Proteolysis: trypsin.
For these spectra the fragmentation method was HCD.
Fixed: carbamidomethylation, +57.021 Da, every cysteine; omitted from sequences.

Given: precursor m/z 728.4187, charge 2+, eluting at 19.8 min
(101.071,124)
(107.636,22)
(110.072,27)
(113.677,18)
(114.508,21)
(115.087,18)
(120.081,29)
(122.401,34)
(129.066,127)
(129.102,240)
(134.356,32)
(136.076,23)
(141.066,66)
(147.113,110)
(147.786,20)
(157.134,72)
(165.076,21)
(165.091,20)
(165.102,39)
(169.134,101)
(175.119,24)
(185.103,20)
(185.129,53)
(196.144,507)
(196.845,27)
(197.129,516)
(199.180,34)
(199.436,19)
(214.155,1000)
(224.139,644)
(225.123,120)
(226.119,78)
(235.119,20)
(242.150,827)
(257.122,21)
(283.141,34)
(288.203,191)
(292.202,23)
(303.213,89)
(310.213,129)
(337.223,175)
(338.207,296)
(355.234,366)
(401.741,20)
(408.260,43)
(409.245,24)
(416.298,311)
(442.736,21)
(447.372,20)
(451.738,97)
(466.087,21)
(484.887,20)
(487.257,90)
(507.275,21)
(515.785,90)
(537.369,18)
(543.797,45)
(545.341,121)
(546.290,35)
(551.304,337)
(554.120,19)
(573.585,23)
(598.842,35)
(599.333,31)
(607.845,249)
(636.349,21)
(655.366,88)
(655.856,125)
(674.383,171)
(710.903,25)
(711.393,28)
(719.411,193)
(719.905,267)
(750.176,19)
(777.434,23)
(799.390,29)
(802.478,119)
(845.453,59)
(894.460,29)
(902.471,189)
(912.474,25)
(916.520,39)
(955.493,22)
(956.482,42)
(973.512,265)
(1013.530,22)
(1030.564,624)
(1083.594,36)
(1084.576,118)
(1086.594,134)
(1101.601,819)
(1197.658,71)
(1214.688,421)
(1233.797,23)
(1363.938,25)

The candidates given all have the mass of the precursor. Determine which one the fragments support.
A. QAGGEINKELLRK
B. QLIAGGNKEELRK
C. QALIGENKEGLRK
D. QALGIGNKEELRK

Chosen: B (QLIAGGNKEELRK). b and y ions with a match: 5 for A, 17 for B, 6 for C and 9 for D.

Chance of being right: 0.99
Annotation: y1+ +K at 147.11; y2+ +R at 303.21; y3+ +L at 416.30; y4+ +E at 545.34; y5+ +E at 674.38; y6+ +K at 802.48; y6++ at 401.74; y7+ +N at 916.52; y9+ +GG at 1030.56; y9++ at 515.79; y10+ +A at 1101.60; y10++ at 551.30; y11+ +I at 1214.69; y11++ at 607.85; b2+ +QL at 242.15; b3+ +I at 355.23; b12++ at 655.37; y1-H2O+ at 129.10; y9-NH3+ at 1013.53; y9-NH3++ at 507.28; y10-H2O+ at 1083.59; y10-NH3+ at 1084.58; y11-NH3+ at 1197.66; y11-H2O++ at 598.84; y11-NH3++ at 599.33; b2-H2O+ at 224.14; b2-NH3+ at 225.12; b3-H2O+ at 337.22; b3-NH3+ at 338.21; b4-H2O+ at 408.26; b4-NH3+ at 409.25; b7-H2O+ at 636.35; b9-NH3+ at 894.46; a1+ at 101.07; a2+ at 214.16; precursor-H2O++ at 719.41; precursor-NH3++ at 719.91; int(AG) at 129.07; int(IA-CO) at 157.13; int(IA) at 185.13